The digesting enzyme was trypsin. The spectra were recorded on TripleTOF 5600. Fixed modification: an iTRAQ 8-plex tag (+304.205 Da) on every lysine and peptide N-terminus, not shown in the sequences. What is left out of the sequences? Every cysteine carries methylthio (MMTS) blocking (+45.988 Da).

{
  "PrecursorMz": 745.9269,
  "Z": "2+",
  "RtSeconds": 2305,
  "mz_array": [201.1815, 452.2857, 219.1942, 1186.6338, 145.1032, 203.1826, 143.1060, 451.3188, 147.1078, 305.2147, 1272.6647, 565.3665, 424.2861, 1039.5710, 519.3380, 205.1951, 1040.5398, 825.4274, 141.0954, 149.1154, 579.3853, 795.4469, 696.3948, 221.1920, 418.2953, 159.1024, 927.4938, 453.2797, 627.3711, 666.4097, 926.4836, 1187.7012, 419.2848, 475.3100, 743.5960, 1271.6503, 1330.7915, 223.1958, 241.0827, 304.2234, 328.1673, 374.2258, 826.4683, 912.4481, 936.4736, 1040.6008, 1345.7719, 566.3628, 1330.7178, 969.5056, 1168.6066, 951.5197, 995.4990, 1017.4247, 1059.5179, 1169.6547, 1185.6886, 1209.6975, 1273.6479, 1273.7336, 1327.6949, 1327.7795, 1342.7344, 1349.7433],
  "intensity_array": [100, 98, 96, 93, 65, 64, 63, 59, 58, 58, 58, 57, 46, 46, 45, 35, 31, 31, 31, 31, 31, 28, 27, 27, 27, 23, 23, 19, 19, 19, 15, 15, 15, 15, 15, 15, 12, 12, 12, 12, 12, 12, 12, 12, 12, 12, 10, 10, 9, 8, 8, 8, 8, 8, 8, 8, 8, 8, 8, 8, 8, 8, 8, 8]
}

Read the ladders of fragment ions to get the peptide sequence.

The precursor at m/z 745.9269, charge 2+, has a neutral mass of 1489.839 Da.

y fragments, read from the C-terminus, starting with one water and one proton (19.018):
y1 451.3188: +432.3010 = K(+304.21)
y? 579.3853: +128.0665 = a gap that could be Q, or A + G
y? 666.4097: +87.0244 = S
y? 795.4469: +129.0372 = E
y? 926.4836: +131.0367 = M
y? 1039.5710: +113.0874 = L/I
Step from the final y ion to the whole peptide (MH+): 451.28 = F with the terminal +304.21

The b series goes from the N-terminus, and its starting value is a proton (1.007):
b1 452.2857: +451.2784 = F with the terminal +304.21
b2 565.3665: +113.0808 = L/I
b3 696.3948: +131.0283 = M
b? 969.5056: +273.1108 = a gap that could be S + W
b? 1040.5398: +71.0342 = A
Remaining mass between the last b ion and MH+ - H2O: 432.30 = K(+304.21)

Joining the ladders at b 969.5056 and y 579.3853: 57.04 = G

Matched to FIMESGAK, 1489.842 Da calc. Note that the steps do not separate L from I.

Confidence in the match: 0.99
Fragment annotation:
tag ion: 305.2147
a1: 424.2861
y1: 451.3188
b1: 452.2857
b2: 565.3665
y3: 579.3853
y4: 666.4097
b3: 696.3948
y5: 795.4469
y6: 926.4836
b6: 969.5056
y7: 1039.5710
b7: 1040.5398